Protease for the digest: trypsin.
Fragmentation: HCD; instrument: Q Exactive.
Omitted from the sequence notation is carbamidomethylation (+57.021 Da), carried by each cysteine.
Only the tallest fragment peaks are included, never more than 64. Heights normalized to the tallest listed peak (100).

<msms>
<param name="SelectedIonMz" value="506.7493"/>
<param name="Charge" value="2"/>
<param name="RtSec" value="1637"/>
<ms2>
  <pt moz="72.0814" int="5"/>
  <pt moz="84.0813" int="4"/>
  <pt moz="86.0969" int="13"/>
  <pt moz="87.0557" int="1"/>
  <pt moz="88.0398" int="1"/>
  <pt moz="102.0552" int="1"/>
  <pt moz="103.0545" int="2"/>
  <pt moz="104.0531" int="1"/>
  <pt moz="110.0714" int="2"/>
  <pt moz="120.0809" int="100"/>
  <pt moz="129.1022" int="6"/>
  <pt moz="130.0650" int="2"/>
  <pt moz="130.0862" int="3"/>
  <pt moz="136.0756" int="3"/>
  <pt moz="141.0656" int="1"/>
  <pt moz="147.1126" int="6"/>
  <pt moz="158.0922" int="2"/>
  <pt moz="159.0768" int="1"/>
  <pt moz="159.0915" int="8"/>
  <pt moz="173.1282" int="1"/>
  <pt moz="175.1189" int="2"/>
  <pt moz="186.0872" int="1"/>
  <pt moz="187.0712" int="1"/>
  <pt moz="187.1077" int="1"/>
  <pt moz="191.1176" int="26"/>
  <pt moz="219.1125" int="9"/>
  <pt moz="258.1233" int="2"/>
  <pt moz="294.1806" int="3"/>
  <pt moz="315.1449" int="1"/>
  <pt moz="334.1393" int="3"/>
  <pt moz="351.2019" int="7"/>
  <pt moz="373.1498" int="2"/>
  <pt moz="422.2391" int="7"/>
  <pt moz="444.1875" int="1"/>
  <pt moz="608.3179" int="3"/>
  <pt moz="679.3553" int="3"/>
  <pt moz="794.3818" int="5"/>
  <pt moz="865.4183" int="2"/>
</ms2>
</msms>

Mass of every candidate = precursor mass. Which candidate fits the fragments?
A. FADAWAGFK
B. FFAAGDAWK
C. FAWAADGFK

FADAWAGFK, choice A. Matched fragment ions of the b and y series: 10 for A, 2 for B and 6 for C.

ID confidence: 99%
Annotated peaks:
- 120.0809: Imm-F
- 191.1176: a(2)
- 219.1125: b(2)
- 159.0915: Imm-W
- 422.2391: y(4)
- 351.2019: y(3)
- 129.1022: y(1)-H2O
- 147.1126: y(1)
- 794.3818: y(7)
- 84.0813: Imm-K-NH3
- 130.0862: y(1)-NH3
- 334.1393: b(3)
- 294.1806: y(2)
- 679.3553: y(6)
- 608.3179: y(5)
- 865.4183: y(8)
- 258.1233: int. AW
- 373.1498: int. DAW
- 88.0398: Imm-D
- 187.0712: int. AD
- 315.1449: int. WAG
- 159.0768: int. AD-CO
- 444.1875: int. ADAW